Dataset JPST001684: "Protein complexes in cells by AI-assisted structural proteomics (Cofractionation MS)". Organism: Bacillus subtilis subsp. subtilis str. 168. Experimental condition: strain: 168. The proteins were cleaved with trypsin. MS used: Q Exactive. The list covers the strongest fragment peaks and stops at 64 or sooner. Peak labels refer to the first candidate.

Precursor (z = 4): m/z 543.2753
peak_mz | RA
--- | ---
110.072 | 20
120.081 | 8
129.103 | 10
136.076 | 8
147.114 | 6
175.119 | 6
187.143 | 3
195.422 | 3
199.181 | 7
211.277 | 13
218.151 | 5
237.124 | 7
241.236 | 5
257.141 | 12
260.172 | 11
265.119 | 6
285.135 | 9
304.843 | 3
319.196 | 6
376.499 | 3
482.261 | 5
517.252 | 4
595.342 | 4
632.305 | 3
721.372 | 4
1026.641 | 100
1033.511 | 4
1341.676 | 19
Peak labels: y1 (147.114); y2 (218.151); y3 (319.196); y4 (482.261); y5 (595.342); b10 (1033.511); b10^2+ (517.252); y1-H2O (129.103); a2 (187.143); H immonium (110.072); Y immonium (136.076)
First choice: TIHHSSVDVGIGDDAALYTAK
Estimated confidence: 0.90
Close rivals: n/a
PTMs: none; Calculated monoisotopic mass: 2169.0702 Da; Share of listed intensity explained: 26%; Cleavages seen: 6 of 20; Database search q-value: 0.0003; Protein match: Thiamine-monophosphate kinase (thiL, O05514); Protein's organism: Bacillus subtilis; Precursor neutral mass: 2169.072 Da